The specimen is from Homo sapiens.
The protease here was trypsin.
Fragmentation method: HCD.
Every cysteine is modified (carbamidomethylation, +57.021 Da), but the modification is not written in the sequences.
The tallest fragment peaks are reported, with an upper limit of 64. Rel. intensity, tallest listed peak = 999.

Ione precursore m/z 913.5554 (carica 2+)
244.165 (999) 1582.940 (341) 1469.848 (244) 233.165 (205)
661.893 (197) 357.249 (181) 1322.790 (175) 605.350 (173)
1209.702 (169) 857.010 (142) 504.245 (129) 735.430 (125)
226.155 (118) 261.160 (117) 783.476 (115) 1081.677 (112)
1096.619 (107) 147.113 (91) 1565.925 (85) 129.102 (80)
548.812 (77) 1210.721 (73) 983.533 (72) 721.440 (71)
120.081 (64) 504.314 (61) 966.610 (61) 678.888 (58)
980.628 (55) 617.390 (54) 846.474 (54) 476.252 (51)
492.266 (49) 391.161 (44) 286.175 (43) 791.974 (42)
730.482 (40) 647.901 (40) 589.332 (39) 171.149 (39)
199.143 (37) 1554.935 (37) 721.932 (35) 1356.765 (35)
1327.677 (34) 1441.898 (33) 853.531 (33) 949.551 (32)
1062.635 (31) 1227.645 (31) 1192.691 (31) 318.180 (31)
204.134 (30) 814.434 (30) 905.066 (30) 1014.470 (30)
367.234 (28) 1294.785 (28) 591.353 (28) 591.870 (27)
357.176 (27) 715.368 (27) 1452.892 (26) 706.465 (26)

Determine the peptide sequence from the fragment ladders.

Precursor record: m/z 913.5554 | charge 2+ | neutral mass 1825.096 Da.

y ladder (C-terminus first), start = water + proton (19.018):
y1 147.113: +128.095 = K
y2 244.165: +97.052 = P
y3 357.249: +113.084 = L/I
y4 504.314: +147.065 = F
y6 730.482: +226.168 = tentatively L/I + L/I
y8 980.628: +250.146 = tentatively H + L/I, order unknown
y9 1081.677: +101.049 = T
y? 1565.925: +484.248 = a gap of unknown composition
The last y ion falls 260.18 short of MH+, which corresponds to a gap of unknown composition

Start at 1.007 (a proton) and follow the b series from the N-terminus:
b2 261.160: +260.153 = tentatively F + L/I, order unknown
b3 318.180: +57.020 = G
b? 504.245: +186.065 = tentatively W, or A + D, or E + G, order unknown
b? 846.474: +342.229 = a gap of unknown composition
b? 983.533: +137.059 = H
b? 1096.619: +113.086 = L/I
b? 1209.702: +113.083 = L/I
b? 1322.790: +113.088 = L/I
b? 1469.848: +147.058 = F
b? 1582.940: +113.092 = L/I
MH+ minus water minus the last b ion: 225.15 = tentatively K + P, order unknown

Across the two ladders, b 504.245 to the complement of y 1081.677: 241.19 = tentatively K + L/I, order unknown

Result: (260.153 Da)G(186.065 Da)(241.19 Da)THLLLFLPK, incomplete where a mass is shown. Any L could be I.

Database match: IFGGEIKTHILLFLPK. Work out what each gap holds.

- IF: calculated 260.152, observed 260.153
- GE: calculated 186.064, observed 186.065
- IK: calculated 241.179, observed 241.19
The whole peptide comes to 1825.087 Da, against 1825.096 measured.

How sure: 99%
Peak labels:
120.081: immonium F
129.102: y1-H2O
147.113: y1
226.155: y2-H2O
233.165: a2
244.165: y2
261.160: b2
318.180: b3
357.176: int(GGEI)
357.249: y3
391.161: int(FGGE)
476.252: a5
492.266: b9^2+
504.245: b5
504.314: y4
548.812: b10^2+
605.350: b11^2+
661.893: b12^2+
730.482: y6
735.430: b13^2+
783.476: y14^2+
791.974: b14^2+
846.474: b8
857.010: y15^2+
980.628: y8
983.533: b9
1081.677: y9
1096.619: b10
1209.702: b11
1294.785: a12
1322.790: b12
1469.848: b13
1554.935: a14
1565.925: y14
1582.940: b14